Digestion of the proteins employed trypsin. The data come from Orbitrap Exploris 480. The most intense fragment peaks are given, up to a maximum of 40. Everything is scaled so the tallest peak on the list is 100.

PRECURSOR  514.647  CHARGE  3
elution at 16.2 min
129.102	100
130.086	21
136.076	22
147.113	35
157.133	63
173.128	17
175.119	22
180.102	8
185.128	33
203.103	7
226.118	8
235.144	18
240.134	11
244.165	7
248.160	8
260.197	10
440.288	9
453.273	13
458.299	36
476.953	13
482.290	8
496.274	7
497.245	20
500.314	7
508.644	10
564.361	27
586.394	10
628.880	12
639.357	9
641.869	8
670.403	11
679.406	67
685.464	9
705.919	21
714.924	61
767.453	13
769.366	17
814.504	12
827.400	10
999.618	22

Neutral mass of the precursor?
Take the m/z, subtract 1.00728, multiply what remains by 3, and you get 1540.919 Da.

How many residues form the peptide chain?
Peptide length = 14 residues.

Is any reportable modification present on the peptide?
No modification to report.

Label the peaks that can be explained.
129.102 -> y1-H2O; 130.086 -> y1-NH3; 147.113 -> y1; 157.133 -> a2; 185.128 -> b2; 260.197 -> y2; 440.288 -> y4-H2O; 453.273 -> y12+++; 458.299 -> y4; 476.953 -> y13+++; 500.314 -> y9++; 508.644 -> parent-H2O+++; 564.361 -> y10++; 586.394 -> y5; 628.880 -> y11++; 641.869 -> b12++; 670.403 -> y12-H2O++; 679.406 -> y12++; 685.464 -> y6; 705.919 -> y13-H2O++; 714.924 -> y13++; 814.504 -> y7; 999.618 -> y9

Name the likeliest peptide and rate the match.
  LATEKGKEVKPTLK - 0.99